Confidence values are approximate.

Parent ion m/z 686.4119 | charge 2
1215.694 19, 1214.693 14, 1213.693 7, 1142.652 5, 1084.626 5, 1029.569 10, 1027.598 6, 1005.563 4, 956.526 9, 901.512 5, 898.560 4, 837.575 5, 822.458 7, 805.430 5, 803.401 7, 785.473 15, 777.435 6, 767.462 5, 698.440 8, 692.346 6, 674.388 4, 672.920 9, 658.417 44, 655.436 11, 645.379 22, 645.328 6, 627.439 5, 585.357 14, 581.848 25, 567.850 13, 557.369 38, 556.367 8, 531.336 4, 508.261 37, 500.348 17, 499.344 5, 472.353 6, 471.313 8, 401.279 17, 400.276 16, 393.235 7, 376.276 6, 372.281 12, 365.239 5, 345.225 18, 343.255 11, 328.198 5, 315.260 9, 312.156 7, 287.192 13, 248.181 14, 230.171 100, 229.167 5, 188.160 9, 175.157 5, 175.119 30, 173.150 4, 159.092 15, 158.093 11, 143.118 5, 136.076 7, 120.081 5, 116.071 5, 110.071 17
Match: [TMT6plex]-LQNLSLEGLR 99%
Calculated mass: 1370.8085 Da
Intensity explained: 34%
Bonds covered: 9 of 9
Source protein: S-phase kinase-associated protein 2 (SKP2, Q13309)
Position in protein: 208-217
Measured neutral mass: 1370.809 Da
Order not shown by the fragments: none
Annotation:
1215.694 19 "?", 1214.693 14 "?", 1213.693 7 "?", 1142.652 5 "?", 1084.626 5 "b8", 1029.569 10 "y9", 1027.598 6 "b7", 1005.563 4 "?", 956.526 9 "?", 901.512 5 "y8", 898.560 4 "b6", 837.575 5 "?", 822.458 7 "?", 805.430 5 "?", 803.401 7 "?", 785.473 15 "b5", 777.435 6 "?", 767.462 5 "b5-H2O", 698.440 8 "b4", 692.346 6 "?", 674.388 4 "y6", 672.920 9 "?", 658.417 44 "?", 655.436 11 "?", 645.379 22 "?", 645.328 6 "?", 627.439 5 "?", 585.357 14 "b3", 581.848 25 "?", 567.850 13 "?", 557.369 38 "?", 556.367 8 "?", 531.336 4 "?", 508.261 37 "?", 500.348 17 "?", 499.344 5 "?", 472.353 6 "?", 471.313 8 "b2", 401.279 17 "?", 400.276 16 "?", 393.235 7 "?", 376.276 6 "?", 372.281 12 "?", 365.239 5 "?", 345.225 18 "y3", 343.255 11 "b1", 328.198 5 "y3-NH3", 315.260 9 "a1", 312.156 7 "?", 287.192 13 "?", 248.181 14 "?", 230.171 100 "intact tag", 229.167 5 "?", 188.160 9 "?", 175.157 5 "?", 175.119 30 "y1", 173.150 4 "?", 159.092 15 "?", 158.093 11 "y1-NH3", 143.118 5 "?", 136.076 7 "?", 120.081 5 "?", 116.071 5 "?", 110.071 17 "?"
Apparently also in the isolation window: [TMT6plex]-VTTNPVDLWSAPSSQAR, charge 3, m/z 686.70; its peaks: 531.336 = b3 | 645.328 = y6 | 645.379 = b4 | 803.401 = y8 | 956.526 = b7

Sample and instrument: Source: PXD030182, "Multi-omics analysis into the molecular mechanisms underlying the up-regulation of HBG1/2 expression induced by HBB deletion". Organism(s): Homo sapiens. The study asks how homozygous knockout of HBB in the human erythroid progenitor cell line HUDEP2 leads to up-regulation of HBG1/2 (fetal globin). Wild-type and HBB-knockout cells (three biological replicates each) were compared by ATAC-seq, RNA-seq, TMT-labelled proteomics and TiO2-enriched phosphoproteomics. Sample details: strain: HUDEP2; material: cells; mixed conditions: wild type and HBB knockout. For digestion, trypsin was used. The spectra come from LTQ Orbitrap, and fragmentation was by HCD.